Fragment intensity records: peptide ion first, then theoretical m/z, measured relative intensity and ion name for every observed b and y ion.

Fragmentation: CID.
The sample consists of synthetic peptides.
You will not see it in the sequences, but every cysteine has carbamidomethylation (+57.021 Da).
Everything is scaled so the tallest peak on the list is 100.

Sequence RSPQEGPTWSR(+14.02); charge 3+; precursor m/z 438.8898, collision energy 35
171.100 | 1 "b(3)(2+)"
189.135 | 7 "y(1)"
231.627 | 1 "y(3)(2+)"
235.130 | 9 "b(4)(2+)"
244.140 | 4 "b(2)"
276.167 | 8 "y(2)"
282.150 | 1 "y(4)(2+)"
299.651 | 21 "b(5)(2+)"
328.162 | 40 "b(6)(2+)"
330.677 | 49 "y(5)(2+)"
341.193 | 2 "b(3)"
359.188 | 18 "y(6)(2+)"
376.688 | 4 "b(7)(2+)"
423.709 | 12 "y(7)(2+)"
427.212 | 100 "b(8)(2+)"
462.246 | 12 "y(3)"
469.252 | 12 "b(4)"
520.251 | 11 "b(9)(2+)"
536.265 | 4 "y(9)(2+)"
563.294 | 24 "y(4)"
579.781 | 1 "y(10)(2+)"
598.294 | 18 "b(5)"
655.316 | 25 "b(6)"
660.346 | 20 "y(5)"
717.368 | 6 "y(6)"
846.410 | 2 "y(7)"

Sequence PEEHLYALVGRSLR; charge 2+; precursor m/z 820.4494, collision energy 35
288.203 | 2 "y(2)"
356.145 | 5 "b(3)"
375.235 | 5 "y(3)"
493.204 | 9 "b(4)"
531.336 | 3 "y(4)"
574.351 | 4 "y(10)(2+)"
588.358 | 10 "y(5)"
606.288 | 21 "b(5)"
633.336 | 4 "b(11)(2+)"
642.880 | 88 "y(11)(2+)"
676.852 | 2 "b(12)(2+)"
687.426 | 6 "y(6)"
707.402 | 100 "y(12)(2+)"
733.394 | 8 "b(13)(2+)"
769.352 | 15 "b(6)"
771.923 | 9 "y(13)(2+)"
800.510 | 6 "y(7)"
840.389 | 10 "b(7)"
871.547 | 7 "y(8)"
953.473 | 13 "b(8)"
1034.611 | 13 "y(9)"
1052.541 | 9 "b(9)"
1109.563 | 3 "b(10)"
1147.695 | 4 "y(10)"
1265.664 | 5 "b(11)"
1284.754 | 2 "y(11)"
1352.696 | 2 "b(12)"
1465.780 | 16 "b(13)"

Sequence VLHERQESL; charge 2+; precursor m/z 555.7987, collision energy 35
213.160 | 1 "b(2)"
219.134 | 2 "y(2)"
350.219 | 7 "b(3)"
382.214 | 2 "b(6)(2+)"
446.735 | 19 "b(7)(2+)"
449.723 | 100 "y(7)(2+)"
476.235 | 2 "y(4)"
479.261 | 3 "b(4)"
490.251 | 32 "b(8)(2+)"
506.265 | 11 "y(8)(2+)"
632.336 | 7 "y(5)"
635.362 | 2 "b(5)"
761.379 | 15 "y(6)"
763.421 | 3 "b(6)"
892.464 | 4 "b(7)"
898.438 | 12 "y(7)"

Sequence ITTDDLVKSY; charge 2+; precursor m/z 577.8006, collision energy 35
182.081 | 21 "y(1)"
215.139 | 25 "b(2)"
269.113 | 55 "y(2)"
305.184 | 2 "y(5)(2+)"
316.187 | 2 "b(3)"
397.208 | 89 "y(3)"
420.211 | 1 "y(7)(2+)"
431.214 | 9 "b(4)"
443.748 | 2 "b(8)(2+)"
470.735 | 12 "y(8)(2+)"
487.264 | 32 "b(9)(2+)"
496.277 | 34 "y(4)"
521.259 | 8 "y(9)(2+)"
546.241 | 43 "b(5)"
609.361 | 15 "y(5)"
659.325 | 15 "b(6)"
724.388 | 16 "y(6)"
758.393 | 61 "b(7)"
839.415 | 18 "y(7)"
886.488 | 48 "b(8)"
940.462 | 100 "y(8)"
973.520 | 46 "b(9)"
1041.510 | 17 "y(9)"

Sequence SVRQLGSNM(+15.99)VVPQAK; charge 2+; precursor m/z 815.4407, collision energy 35
443.261 | 56 "y(4)"
542.330 | 7 "y(5)"
641.398 | 2 "y(6)"
722.390 | 5 "y(13)(2+)"
728.405 | 5 "b(7)"
742.388 | 7 "b(14)(2+)"
771.925 | 7 "y(14)(2+)"
788.433 | 5 "y(7)"
989.508 | 2 "y(9)"
1046.530 | 2 "y(10)"
1088.552 | 10 "b(10)"
1159.614 | 10 "y(11)"
1187.620 | 100 "b(11)"
1412.731 | 2 "b(13)"
1483.769 | 2 "b(14)"

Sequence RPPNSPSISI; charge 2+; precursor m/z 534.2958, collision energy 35
219.134 | 26 "y(2)"
254.161 | 14 "b(2)"
276.648 | 3 "b(5)(2+)"
332.218 | 4 "y(3)"
351.214 | 1 "b(3)"
368.690 | 6 "b(7)(2+)"
419.250 | 3 "y(4)"
425.233 | 19 "b(8)(2+)"
465.257 | 4 "b(4)"
468.749 | 100 "b(9)(2+)"
516.303 | 34 "y(5)"
552.289 | 11 "b(5)"
603.335 | 1 "y(6)"
736.374 | 9 "b(7)"
814.430 | 12 "y(8)"
849.458 | 56 "b(8)"
936.490 | 4 "b(9)"

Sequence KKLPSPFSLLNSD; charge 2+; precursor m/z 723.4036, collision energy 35
221.077 | 2 "y(2)"
257.197 | 7 "b(2)"
326.213 | 3 "b(6)(2+)"
335.120 | 16 "y(3)"
370.281 | 36 "b(3)"
399.747 | 1 "b(7)(2+)"
443.263 | 3 "b(8)(2+)"
448.204 | 5 "y(4)"
467.334 | 5 "b(4)"
499.805 | 7 "b(9)(2+)"
554.366 | 17 "b(5)"
556.347 | 22 "b(10)(2+)"
561.288 | 5 "y(5)"
613.369 | 62 "b(11)(2+)"
648.320 | 48 "y(6)"
651.419 | 17 "b(6)"
656.885 | 97 "b(12)(2+)"
659.356 | 8 "y(12)(2+)"
795.388 | 3 "y(7)"
798.487 | 32 "b(7)"
885.519 | 18 "b(8)"
892.441 | 57 "y(8)"
979.473 | 9 "y(9)"
998.603 | 39 "b(9)"
1076.526 | 77 "y(10)"
1111.687 | 100 "b(10)"
1189.610 | 43 "y(11)"
1225.730 | 11 "b(11)"
1312.762 | 1 "b(12)"
1317.705 | 26 "y(12)"

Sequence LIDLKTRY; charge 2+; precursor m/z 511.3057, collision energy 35
182.081 | 43 "y(1)"
227.175 | 20 "b(2)"
284.166 | 4 "y(4)(2+)"
338.182 | 8 "y(2)"
340.708 | 26 "y(5)(2+)"
342.202 | 48 "b(3)"
398.222 | 100 "y(6)(2+)"
420.769 | 54 "b(7)(2+)"
439.230 | 46 "y(3)"
455.286 | 52 "b(4)"
567.325 | 46 "y(4)"
583.381 | 3 "b(5)"
680.409 | 45 "y(5)"
684.429 | 3 "b(6)"
795.436 | 96 "y(6)"
840.530 | 49 "b(7)"
908.520 | 4 "y(7)"

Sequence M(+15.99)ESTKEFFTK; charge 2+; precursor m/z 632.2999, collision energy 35
248.160 | 25 "y(2)"
277.085 | 31 "b(2)"
364.117 | 12 "b(3)"
395.229 | 25 "y(3)"
494.261 | 50 "y(8)(2+)"
542.297 | 62 "y(4)"
558.782 | 6 "y(9)(2+)"
559.247 | 19 "b(9)(2+)"
593.260 | 6 "b(5)"
671.340 | 50 "y(5)"
722.303 | 38 "b(6)"
799.435 | 25 "y(6)"
869.371 | 25 "b(7)"
900.483 | 38 "y(7)"
987.515 | 100 "y(8)"
1016.439 | 38 "b(8)"
1116.557 | 25 "y(9)"
1117.487 | 44 "b(9)"

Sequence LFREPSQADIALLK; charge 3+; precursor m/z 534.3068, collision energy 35
260.197 | 2 "y(2)"
261.160 | 39 "b(2)"
322.182 | 30 "b(5)(2+)"
336.718 | 1 "y(6)(2+)"
372.237 | 1 "y(7)(2+)"
373.281 | 10 "y(3)"
417.261 | 3 "b(3)"
429.727 | 3 "b(7)(2+)"
436.266 | 5 "y(8)(2+)"
444.318 | 2 "y(4)"
465.246 | 3 "b(8)(2+)"
479.782 | 30 "y(9)(2+)"
522.759 | 31 "b(9)(2+)"
528.308 | 7 "y(10)(2+)"
546.303 | 6 "b(4)"
592.830 | 3 "y(11)(2+)"
614.820 | 39 "b(11)(2+)"
643.356 | 58 "b(5)"
671.362 | 100 "b(12)(2+)"
727.904 | 7 "b(13)(2+)"
730.388 | 6 "b(6)"
743.466 | 2 "y(7)"
744.414 | 15 "y(13)(2+)"
858.447 | 2 "b(7)"
871.525 | 1 "y(8)"
958.557 | 6 "y(9)"

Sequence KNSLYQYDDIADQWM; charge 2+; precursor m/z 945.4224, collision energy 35
336.138 | 15 "y(2)"
443.261 | 5 "b(4)"
464.196 | 5 "y(3)"
506.740 | 1 "b(8)(2+)"
579.223 | 5 "y(4)"
606.325 | 19 "b(5)"
620.796 | 1 "b(10)(2+)"
650.260 | 12 "y(5)"
713.828 | 4 "b(12)(2+)"
734.383 | 24 "b(6)"
763.344 | 6 "y(6)"
777.857 | 15 "b(13)(2+)"
870.897 | 100 "b(14)(2+)"
878.371 | 6 "y(7)"
897.446 | 22 "b(7)"
993.398 | 6 "y(8)"
1012.473 | 17 "b(8)"
1127.500 | 11 "b(9)"
1156.462 | 23 "y(9)"
1240.584 | 57 "b(10)"
1284.520 | 18 "y(10)"
1311.622 | 35 "b(11)"
1426.649 | 22 "b(12)"
1447.583 | 14 "y(11)"
1554.707 | 44 "b(13)"
1560.667 | 2 "y(12)"
1647.700 | 2 "y(13)"

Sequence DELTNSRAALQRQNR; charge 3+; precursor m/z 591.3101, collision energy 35
175.119 | 9 "y(1)"
245.077 | 55 "b(2)"
358.161 | 9 "b(3)"
417.220 | 18 "y(3)"
478.773 | 27 "y(8)(2+)"
556.823 | 27 "y(9)(2+)"
573.322 | 45 "y(4)"
657.361 | 18 "y(11)(2+)"
678.355 | 45 "b(12)(2+)"
701.380 | 9 "y(5)"
707.885 | 27 "y(12)(2+)"
742.384 | 27 "b(13)(2+)"
764.427 | 27 "y(13)(2+)"
799.406 | 100 "b(14)(2+)"